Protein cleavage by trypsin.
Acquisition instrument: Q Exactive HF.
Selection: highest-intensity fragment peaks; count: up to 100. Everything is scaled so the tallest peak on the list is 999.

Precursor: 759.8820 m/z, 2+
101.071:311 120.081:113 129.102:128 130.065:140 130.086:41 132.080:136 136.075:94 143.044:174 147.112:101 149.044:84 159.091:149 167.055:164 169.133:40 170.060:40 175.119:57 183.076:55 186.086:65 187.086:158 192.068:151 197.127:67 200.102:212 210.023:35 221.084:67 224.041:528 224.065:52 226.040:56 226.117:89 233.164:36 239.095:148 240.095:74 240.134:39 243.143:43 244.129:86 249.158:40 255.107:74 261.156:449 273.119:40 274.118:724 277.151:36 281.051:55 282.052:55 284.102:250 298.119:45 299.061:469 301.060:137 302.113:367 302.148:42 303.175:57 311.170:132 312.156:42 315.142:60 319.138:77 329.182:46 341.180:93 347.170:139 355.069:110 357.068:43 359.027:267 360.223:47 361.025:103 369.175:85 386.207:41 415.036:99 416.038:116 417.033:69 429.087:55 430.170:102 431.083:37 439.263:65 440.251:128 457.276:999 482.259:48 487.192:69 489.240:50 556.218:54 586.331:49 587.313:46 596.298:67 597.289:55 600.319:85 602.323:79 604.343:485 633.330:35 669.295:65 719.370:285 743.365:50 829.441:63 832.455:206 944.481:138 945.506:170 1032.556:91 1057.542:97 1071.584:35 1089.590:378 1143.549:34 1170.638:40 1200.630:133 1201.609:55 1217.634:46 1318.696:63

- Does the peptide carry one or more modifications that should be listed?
  Nope.

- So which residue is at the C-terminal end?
  Lysine, K.

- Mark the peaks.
  147.112  y1 +K
261.156  y2 +N
360.223  y3 +V
457.276  y4 +P
604.343  y5 +F
719.370  y6 +D
832.455  y7 +L
1089.590  y10 +GSL
302.113  b2 +DW
430.170  b3 +Q
487.192  b4 +G
129.102  y1-H2O
130.086  y1-NH3
243.143  y2-H2O
244.129  y2-NH3
439.263  y4-H2O
440.251  y4-NH3
587.313  y5-NH3
1071.584  y10-H2O
1200.630  y11-NH3
600.319  y11-H2O++
284.102  b2-H2O
556.218  b5-H2O
669.295  b6-H2O
274.118  a2
169.133  int(PV-CO)
186.086  int(QG)
197.127  int(PV)
255.107  int(QGS-H2O)
273.119  int(QGS)
311.170  int(PVN)
315.142  int(WQ)
101.071  imm. Q
120.081  imm. F
159.091  imm. W

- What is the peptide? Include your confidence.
  DWQGSLLDFPVNK (99%)

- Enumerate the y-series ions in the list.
  y1, y2, y3, y4, y5, y6, y7 and y10.